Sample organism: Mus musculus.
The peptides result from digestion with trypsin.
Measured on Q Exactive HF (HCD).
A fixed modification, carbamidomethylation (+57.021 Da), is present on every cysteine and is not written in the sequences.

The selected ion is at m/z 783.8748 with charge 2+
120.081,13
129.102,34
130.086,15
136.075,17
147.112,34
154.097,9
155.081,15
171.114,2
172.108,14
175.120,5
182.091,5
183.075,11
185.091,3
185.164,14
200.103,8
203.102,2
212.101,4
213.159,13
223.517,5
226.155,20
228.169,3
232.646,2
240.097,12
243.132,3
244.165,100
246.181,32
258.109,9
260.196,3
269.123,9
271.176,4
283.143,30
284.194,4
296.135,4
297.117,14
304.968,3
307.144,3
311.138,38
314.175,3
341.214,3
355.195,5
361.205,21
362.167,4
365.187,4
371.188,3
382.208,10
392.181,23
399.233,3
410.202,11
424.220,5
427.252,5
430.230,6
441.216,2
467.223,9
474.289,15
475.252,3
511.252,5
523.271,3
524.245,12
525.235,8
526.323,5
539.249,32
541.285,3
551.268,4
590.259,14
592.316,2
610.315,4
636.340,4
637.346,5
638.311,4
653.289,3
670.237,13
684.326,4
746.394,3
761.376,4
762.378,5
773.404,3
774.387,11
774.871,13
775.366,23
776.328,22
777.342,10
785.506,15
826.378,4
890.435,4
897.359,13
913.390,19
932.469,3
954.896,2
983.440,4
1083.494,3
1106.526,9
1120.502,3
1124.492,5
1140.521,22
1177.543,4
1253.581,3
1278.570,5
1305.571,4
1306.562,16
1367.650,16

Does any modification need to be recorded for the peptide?
No, there is none to report.

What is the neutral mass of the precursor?
The calculation (m/z − 1.00728) × 2 returns 1565.735 Da.

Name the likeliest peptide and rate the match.
QAGGLGGLHWCGEPK
Chance of being right: 99%

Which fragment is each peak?
129.102: y(1)-18, 130.086: y(1)-17, 147.112: y(1), 171.114: internal GL, 172.108: a(2), 182.091: b(2)-18, 183.075: b(2)-17, 200.103: b(2), 226.155: y(2)-18, 240.097: b(3)-17, 244.165: y(2), 296.135: b(4)-18, 297.117: b(4)-17, 355.195: y(3)-18, 410.202: b(5)-17, 430.230: y(4), 467.223: b(6)-17, 524.245: b(7)-17, 590.259: y(5), 636.340: b(8)-18, 653.289: b(13)-18^2+, 684.326: y(13)^2+, 773.404: b(9)-18, 774.387: b(9)-17, 774.871: p-18^2+, 775.366: p-17^2+, 776.328: y(6), 913.390: y(7), 1083.494: y(9), 1120.502: b(11)-17, 1140.521: y(10), 1305.571: b(13)-18, 1306.562: b(13)-17, 1367.650: y(13)

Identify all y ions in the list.
y1, y2, y4, y5, y6, y7, y9, y10 and y13.

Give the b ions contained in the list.
b2.

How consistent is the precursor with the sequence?
Calculated m/z: 783.8777; error: -3.7 ppm.

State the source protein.
Mini-chromosome maintenance complex-binding protein (Mcmbp, Q8R3C0), residues 190 to 204.